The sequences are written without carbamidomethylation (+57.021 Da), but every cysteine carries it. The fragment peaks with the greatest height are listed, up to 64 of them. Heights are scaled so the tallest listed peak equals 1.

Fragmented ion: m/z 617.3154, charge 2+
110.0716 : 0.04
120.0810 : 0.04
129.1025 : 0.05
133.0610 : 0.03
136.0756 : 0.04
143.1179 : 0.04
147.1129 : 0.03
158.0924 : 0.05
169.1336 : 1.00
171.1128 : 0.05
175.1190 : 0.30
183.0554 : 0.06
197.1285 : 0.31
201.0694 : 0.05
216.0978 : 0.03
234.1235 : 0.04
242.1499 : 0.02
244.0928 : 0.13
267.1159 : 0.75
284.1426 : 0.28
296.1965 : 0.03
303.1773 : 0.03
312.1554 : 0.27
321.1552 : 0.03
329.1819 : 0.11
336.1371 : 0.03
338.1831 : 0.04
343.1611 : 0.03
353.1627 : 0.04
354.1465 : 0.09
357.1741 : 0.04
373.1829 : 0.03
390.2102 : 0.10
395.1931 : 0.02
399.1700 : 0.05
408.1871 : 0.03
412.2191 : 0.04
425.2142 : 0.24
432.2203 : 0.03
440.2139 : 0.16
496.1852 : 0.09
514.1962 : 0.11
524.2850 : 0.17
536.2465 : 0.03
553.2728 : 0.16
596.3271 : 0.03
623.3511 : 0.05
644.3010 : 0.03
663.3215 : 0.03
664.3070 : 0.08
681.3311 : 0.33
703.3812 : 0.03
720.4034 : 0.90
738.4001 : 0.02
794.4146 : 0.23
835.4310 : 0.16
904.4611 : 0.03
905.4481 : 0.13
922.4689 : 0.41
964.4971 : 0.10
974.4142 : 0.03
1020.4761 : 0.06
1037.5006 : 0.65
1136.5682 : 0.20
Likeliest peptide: PVDQIQYSQR
How sure: near certain
Elemental formula: C53H84N16O18; Calculated monoisotopic mass: 1232.6149 Da; Mass error: +1.1 ppm; Protein: Cyclin-dependent kinases regulatory subunit (LOC118277798, A0A2H1VH89); Observed mass: 1232.616 Da; Stretches of unproven order: none
Fragment matches: imm Y = 136.0756, y1-NH3 = 158.0924, a2 = 169.1336, y1 = 175.1190, b2 = 197.1285, int(SQ) = 216.0978, int(QI) = 242.1499, int(DQ) = 244.0928, y2 = 303.1773, b3 = 312.1554, int(VDQ) = 343.1611, int(DQI) = 357.1741, y3-NH3 = 373.1829, y3 = 390.2102, a4 = 412.2191, b4 = 440.2139, y4-NH3 = 536.2465, y4 = 553.2728, y5-H2O = 663.3215, y5-NH3 = 664.3070, y5 = 681.3311, y6 = 794.4146, y7-H2O = 904.4611, y7-NH3 = 905.4481, y7 = 922.4689, y8-NH3 = 1020.4761, y8 = 1037.5006, y9 = 1136.5682

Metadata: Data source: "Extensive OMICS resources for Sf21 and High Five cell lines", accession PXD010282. The study covers Spodoptera frugiperda and Trichoplusia ni. Experimental condition: strain: Sf21; material: cells; extract: tryptic peptides, high pH reversed-phase prefractionated; method: MaxQuant Andromeda peak list, HCD FTMS. Proteins were cut into peptides with trypsin. Where isotope peaks gave a fragment's charge, it was converted to its singly charged m/z.